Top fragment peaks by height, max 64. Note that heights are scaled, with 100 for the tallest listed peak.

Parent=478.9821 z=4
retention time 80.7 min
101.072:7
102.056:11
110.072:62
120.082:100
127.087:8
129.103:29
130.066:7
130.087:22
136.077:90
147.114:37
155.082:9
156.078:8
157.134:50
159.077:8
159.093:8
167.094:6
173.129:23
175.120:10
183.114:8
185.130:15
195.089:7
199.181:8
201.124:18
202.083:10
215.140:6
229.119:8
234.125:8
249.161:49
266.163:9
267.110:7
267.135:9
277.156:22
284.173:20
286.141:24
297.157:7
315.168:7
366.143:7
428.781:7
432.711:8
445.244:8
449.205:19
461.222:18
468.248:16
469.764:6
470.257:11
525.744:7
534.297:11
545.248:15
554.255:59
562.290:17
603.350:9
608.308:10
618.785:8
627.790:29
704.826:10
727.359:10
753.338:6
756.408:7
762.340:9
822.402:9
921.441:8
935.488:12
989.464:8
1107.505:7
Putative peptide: LYLDGPFGEGHQEWHK
Estimated probability: 99%
Mods: none; Formula: C89H121N23O25; Error: +4.6 ppm; Bond coverage: 13 of 15; Observed mass: 1911.899 Da
Marked peaks: y(1) at 147.11 | y(2) at 284.17 | y(3) at 470.26 | y(5) at 727.36 | y(6)++ at 432.71 | y(7) at 921.44 | y(7)++ at 461.22 | y(8)++ at 525.74 | y(9) at 1107.51 | y(9)++ at 554.26 | y(10)++ at 627.79 | y(12)++ at 704.83 | y(13)++ at 762.34 | b(2) at 277.16 | b(5) at 562.29 | y(1)-H2O at 129.10 | y(1)-NH3 at 130.09 | y(2)-H2O at 266.16 | y(9)-H2O++ at 545.25 | y(10)-H2O++ at 618.79 | y(13)-H2O++ at 753.34 | a(2) at 249.16 | a(5) at 534.30 | int GP-CO at 127.09 | int GP at 155.08 | int GH-CO at 167.09 | int GH at 195.09 | int LD-CO at 201.12 | int LD at 229.12 | int LDG at 286.14 | int YLDG at 449.21 | Q immonium at 101.07 | E immonium at 102.06 | H immonium at 110.07 | F immonium at 120.08 | Y immonium at 136.08 | W immonium at 159.09

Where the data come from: Sample: Homo sapiens. Sample details: material: saliva; clinical group: healthy; fraction: 5. The proteins had been digested by trypsin. Which fragmentation method? HCD.